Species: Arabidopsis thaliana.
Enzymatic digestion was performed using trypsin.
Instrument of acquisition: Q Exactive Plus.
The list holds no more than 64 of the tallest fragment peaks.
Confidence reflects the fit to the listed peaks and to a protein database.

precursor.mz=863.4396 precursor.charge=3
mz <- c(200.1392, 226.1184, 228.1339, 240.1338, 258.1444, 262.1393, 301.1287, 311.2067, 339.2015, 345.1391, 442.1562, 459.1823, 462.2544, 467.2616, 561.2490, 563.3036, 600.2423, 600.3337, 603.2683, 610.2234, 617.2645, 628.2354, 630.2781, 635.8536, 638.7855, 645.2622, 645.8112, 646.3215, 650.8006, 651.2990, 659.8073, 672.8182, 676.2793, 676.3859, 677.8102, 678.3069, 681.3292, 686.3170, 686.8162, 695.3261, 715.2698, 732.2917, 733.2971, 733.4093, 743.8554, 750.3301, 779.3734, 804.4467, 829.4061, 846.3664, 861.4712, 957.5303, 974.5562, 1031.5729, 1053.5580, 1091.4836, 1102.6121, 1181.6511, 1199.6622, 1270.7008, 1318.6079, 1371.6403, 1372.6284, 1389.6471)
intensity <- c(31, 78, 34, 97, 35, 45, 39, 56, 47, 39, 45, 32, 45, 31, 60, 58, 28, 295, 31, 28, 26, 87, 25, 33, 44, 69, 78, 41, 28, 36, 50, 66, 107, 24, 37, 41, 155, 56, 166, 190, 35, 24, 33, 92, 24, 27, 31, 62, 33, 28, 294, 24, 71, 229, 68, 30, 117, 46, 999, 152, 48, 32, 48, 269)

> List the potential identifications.
1) KESSEN[+0.9840]GKTENLAPAGLGAGLTSLDK | 98%

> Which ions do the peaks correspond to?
[(262.14, "y2"), (462.25, "y4"), (563.30, "y5"), (676.39, "y6"), (733.41, "y7"), (804.45, "y8"), (861.47, "y9"), (974.56, "y10"), (1031.57, "y11"), (1102.61, "y12"), (1199.66, "y13"), (600.33, "y13 2+"), (1270.70, "y14"), (635.85, "y14 2+"), (258.14, "b2"), (561.25, "b5"), (676.28, "b6"), (733.30, "b7"), (1091.48, "b10"), (603.27, "b11 2+"), (1318.61, "b12"), (659.81, "b12 2+"), (1389.65, "b13"), (695.33, "b13 2+"), (743.86, "b14 2+"), (779.37, "b15 2+"), (957.53, "y10-NH3"), (1181.65, "y13-H2O"), (240.13, "b2-H2O"), (650.80, "b12-H2O 2+"), (651.30, "b12-NH3 2+"), (1371.64, "b13-H2O"), (1372.63, "b13-NH3"), (686.32, "b13-H2O 2+"), (686.82, "b13-NH3 2+"), (200.14, "int(NL-CO)"), (226.12, "int(PAG)"), (228.13, "int(NL)"), (339.20, "int(PAGL)"), (345.14, "int(TEN)"), (467.26, "int(PAGLGA)")]